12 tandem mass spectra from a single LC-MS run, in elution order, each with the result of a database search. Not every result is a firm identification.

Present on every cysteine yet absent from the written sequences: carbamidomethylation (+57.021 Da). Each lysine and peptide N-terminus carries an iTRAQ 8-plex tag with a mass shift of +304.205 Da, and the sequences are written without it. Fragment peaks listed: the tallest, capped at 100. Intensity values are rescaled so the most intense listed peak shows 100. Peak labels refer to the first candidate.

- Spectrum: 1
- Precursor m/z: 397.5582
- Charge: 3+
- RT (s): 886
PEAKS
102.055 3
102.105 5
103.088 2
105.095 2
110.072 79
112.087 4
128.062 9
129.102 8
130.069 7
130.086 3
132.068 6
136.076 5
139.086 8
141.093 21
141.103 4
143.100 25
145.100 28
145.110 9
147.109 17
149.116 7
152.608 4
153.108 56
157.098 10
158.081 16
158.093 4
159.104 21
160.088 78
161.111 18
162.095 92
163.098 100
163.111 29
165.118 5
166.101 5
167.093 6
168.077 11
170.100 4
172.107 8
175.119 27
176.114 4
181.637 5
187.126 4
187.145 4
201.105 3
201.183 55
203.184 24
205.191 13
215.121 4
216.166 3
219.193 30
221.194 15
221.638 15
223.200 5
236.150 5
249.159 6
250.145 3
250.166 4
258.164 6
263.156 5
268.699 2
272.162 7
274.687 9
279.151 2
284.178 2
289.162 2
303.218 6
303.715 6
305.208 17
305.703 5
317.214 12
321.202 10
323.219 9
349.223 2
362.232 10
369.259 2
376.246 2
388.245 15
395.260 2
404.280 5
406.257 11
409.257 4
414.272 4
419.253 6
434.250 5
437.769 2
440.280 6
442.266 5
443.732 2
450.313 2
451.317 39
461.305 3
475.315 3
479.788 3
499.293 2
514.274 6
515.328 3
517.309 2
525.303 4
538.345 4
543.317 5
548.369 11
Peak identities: none
Ranked matches: none found

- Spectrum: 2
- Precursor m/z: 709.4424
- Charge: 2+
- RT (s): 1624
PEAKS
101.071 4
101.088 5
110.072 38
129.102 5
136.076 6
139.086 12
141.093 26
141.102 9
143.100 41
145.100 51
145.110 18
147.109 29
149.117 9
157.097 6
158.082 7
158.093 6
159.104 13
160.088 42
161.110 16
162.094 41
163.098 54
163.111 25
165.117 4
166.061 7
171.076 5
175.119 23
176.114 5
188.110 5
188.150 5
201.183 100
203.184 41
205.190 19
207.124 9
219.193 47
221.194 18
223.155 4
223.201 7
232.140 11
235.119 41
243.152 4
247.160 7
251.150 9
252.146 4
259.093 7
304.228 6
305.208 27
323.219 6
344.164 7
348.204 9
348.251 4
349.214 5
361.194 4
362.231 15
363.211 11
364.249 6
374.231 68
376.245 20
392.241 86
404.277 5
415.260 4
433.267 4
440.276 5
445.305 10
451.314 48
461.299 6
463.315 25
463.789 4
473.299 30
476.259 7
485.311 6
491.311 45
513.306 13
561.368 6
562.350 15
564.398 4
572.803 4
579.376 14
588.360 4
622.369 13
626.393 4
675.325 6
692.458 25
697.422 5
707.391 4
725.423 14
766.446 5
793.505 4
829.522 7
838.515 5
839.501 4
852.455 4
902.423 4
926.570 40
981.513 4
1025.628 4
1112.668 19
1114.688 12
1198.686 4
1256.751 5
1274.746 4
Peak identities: none
Ranked matches: none found

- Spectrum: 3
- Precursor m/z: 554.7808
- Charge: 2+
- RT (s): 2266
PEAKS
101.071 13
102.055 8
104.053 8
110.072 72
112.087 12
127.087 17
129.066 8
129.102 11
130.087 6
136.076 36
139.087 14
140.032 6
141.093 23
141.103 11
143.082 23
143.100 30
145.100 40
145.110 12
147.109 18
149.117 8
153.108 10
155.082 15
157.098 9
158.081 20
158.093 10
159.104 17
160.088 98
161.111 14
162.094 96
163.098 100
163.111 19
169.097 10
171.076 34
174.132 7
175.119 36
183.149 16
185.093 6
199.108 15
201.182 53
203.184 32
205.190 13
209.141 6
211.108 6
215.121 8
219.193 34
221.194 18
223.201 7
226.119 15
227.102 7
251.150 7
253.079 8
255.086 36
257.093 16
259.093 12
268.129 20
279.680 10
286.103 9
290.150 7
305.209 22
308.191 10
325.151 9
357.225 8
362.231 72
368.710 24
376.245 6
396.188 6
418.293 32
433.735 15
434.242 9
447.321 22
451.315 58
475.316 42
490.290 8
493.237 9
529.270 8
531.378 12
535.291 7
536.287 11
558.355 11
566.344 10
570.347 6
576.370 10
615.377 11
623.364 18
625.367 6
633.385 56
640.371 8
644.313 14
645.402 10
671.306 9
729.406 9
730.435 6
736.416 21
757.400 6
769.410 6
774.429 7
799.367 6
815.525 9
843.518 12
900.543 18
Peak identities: none
Ranked matches: unknown

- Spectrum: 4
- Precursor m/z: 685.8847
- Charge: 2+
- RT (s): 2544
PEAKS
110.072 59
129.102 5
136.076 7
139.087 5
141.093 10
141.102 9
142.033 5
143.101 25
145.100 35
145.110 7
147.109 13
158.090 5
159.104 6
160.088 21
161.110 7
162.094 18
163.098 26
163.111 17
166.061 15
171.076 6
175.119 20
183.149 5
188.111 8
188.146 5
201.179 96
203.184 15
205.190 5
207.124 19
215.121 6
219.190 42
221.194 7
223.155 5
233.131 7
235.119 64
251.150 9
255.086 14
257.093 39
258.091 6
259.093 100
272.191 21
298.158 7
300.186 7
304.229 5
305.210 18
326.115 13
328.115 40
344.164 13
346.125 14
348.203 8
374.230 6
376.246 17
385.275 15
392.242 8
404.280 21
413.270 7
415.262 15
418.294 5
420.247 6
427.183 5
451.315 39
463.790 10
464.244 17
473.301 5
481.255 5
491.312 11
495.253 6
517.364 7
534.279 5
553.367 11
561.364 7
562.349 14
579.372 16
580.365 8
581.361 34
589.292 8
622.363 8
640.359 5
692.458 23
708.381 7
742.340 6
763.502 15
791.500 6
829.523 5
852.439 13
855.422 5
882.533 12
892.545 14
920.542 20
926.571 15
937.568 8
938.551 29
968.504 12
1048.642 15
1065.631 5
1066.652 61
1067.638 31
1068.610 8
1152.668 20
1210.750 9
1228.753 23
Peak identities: none
Ranked matches: unknown

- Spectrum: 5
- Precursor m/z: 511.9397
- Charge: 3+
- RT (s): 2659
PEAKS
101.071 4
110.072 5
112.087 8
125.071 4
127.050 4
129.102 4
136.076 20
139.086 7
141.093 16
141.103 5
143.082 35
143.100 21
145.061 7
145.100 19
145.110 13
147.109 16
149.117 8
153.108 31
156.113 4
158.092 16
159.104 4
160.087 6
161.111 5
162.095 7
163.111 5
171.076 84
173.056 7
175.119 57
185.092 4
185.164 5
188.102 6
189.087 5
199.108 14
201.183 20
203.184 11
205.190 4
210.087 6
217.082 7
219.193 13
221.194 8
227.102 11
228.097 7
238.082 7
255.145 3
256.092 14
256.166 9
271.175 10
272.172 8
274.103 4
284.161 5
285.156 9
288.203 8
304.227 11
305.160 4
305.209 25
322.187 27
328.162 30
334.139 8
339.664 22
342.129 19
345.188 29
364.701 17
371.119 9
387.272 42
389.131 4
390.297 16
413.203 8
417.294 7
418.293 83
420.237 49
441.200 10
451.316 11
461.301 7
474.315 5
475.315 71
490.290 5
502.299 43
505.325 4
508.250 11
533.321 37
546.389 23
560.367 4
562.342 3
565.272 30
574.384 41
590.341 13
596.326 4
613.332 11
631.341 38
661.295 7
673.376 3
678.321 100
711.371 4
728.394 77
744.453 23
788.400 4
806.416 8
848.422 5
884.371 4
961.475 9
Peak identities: y1 = 175.12, y2 = 288.20, y5 = 678.32, y5^2 = 339.66, y6^2 = 413.20, b1 = 418.29, b2 = 505.33, y1-NH3 = 158.09, y2-NH3 = 271.18, y5-NH3 = 661.30, a1 = 390.30, imm. R-NH3 = 112.09, tag ion = 305.21
Ranked matches: {"LSFGFCETLR": "55%"}

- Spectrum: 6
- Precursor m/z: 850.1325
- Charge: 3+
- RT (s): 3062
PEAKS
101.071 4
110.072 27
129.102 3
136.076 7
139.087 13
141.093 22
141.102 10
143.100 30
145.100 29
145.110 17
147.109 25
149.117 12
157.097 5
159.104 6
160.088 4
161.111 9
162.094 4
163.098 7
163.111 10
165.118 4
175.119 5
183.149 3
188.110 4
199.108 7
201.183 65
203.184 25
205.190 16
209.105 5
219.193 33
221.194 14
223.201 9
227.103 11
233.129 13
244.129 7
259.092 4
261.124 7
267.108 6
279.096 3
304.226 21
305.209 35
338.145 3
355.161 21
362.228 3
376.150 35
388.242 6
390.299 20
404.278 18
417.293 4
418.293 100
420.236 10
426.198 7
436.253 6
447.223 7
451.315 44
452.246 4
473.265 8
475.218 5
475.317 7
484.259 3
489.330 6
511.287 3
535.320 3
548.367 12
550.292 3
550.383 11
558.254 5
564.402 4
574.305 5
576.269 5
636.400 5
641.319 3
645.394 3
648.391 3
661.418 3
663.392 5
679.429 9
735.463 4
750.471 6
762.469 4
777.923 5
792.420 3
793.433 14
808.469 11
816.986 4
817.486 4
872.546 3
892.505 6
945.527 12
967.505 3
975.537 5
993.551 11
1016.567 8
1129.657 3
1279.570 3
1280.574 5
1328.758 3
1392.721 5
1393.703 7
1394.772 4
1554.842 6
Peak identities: none
Ranked matches: none found

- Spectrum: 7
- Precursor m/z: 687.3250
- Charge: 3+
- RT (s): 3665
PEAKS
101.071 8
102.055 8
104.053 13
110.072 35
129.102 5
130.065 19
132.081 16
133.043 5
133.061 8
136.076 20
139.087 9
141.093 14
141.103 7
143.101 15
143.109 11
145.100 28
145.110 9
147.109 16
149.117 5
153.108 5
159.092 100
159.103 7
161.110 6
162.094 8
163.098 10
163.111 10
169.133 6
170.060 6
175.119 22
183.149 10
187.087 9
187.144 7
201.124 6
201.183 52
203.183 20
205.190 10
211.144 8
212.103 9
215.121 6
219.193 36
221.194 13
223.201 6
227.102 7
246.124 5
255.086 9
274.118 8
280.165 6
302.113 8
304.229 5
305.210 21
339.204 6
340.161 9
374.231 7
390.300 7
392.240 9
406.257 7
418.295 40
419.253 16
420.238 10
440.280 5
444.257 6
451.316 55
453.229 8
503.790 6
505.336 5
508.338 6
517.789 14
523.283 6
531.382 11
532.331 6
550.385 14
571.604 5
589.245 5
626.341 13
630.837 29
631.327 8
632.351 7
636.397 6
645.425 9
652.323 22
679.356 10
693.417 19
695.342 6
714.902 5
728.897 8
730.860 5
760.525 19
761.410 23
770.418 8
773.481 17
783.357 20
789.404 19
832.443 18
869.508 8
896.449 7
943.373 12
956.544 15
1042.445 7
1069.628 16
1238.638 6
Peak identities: y1 = 175.12, y3 = 453.23, y6 = 783.36, y7 = 943.37, y8 = 1042.45, b1 = 419.25, b2 = 532.33, b4 = 761.41, b5 = 832.44, imm. M = 104.05, imm. C(cam) = 133.04, imm. W = 159.09
Ranked matches: {"NINDAWVCTNDMFR": "85%"}
Precursor error: -1.3 ppm
Matched intensity: 19%
From protein: Nuclear transport factor 2 (NUTF2, P61970)

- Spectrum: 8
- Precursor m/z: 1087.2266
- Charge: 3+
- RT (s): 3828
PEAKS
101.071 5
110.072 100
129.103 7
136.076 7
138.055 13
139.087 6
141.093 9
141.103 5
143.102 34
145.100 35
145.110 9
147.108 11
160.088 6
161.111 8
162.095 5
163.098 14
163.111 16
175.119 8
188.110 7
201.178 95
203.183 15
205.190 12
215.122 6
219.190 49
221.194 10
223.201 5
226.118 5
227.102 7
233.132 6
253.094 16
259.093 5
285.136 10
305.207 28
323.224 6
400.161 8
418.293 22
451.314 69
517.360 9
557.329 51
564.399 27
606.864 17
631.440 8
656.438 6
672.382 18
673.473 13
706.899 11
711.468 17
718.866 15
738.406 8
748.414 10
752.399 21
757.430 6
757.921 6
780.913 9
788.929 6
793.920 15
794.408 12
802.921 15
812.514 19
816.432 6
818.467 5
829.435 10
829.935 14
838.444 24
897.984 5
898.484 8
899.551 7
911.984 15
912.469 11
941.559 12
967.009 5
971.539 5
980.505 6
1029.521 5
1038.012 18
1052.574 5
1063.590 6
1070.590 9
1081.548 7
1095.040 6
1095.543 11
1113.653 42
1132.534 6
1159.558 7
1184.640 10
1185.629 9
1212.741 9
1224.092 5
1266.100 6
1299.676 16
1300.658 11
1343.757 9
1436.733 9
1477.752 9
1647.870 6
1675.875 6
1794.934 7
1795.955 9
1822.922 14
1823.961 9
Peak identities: none
Ranked matches: unknown

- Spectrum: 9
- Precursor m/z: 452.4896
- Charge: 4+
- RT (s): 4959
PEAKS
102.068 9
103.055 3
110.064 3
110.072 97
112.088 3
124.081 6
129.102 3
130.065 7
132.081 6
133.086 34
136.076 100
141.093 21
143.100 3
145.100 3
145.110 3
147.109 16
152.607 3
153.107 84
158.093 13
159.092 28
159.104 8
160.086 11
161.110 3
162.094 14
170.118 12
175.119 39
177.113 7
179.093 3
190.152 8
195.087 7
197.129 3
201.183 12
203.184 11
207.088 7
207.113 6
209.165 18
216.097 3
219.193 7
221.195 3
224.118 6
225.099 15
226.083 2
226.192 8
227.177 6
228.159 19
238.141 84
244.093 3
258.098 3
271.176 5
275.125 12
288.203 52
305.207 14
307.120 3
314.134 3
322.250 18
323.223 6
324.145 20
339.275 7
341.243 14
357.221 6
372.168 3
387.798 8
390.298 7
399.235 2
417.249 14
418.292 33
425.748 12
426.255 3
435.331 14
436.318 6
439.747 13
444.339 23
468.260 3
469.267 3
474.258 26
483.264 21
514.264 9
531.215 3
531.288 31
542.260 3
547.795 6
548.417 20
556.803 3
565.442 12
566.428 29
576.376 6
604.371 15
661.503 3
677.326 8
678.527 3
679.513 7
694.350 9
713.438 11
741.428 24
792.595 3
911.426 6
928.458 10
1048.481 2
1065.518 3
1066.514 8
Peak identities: none
Ranked matches: no peptide assigned

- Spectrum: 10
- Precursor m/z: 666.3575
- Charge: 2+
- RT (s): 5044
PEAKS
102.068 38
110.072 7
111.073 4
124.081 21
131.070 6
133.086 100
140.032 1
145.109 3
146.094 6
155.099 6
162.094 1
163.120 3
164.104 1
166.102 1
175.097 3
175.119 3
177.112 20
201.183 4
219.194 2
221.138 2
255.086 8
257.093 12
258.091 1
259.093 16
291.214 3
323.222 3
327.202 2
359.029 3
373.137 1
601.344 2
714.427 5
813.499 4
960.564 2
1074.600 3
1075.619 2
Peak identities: none
Ranked matches: unknown

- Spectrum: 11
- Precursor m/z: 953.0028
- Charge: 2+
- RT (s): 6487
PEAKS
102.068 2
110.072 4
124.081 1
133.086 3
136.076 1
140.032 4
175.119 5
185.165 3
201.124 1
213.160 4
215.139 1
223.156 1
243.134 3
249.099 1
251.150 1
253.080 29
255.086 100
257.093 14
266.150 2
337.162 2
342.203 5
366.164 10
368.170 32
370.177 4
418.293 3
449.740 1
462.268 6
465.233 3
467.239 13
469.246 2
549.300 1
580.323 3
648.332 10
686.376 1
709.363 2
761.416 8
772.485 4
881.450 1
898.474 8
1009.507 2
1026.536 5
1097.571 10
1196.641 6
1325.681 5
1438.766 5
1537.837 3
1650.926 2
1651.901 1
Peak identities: none
Ranked matches: unassigned

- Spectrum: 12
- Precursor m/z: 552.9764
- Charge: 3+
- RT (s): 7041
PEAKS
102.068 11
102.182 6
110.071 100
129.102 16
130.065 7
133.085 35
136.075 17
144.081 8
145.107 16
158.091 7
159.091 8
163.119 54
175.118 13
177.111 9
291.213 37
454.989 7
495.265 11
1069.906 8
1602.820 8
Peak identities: none
Ranked matches: no reliable match

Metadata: Sample organism: Homo sapiens. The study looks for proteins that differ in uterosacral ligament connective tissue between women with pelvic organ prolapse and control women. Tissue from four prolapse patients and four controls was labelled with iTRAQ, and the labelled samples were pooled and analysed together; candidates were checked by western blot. Sample details: material: uterosacral ligament connective tissue. Digestion: trypsin. Source instrument: Q Exactive.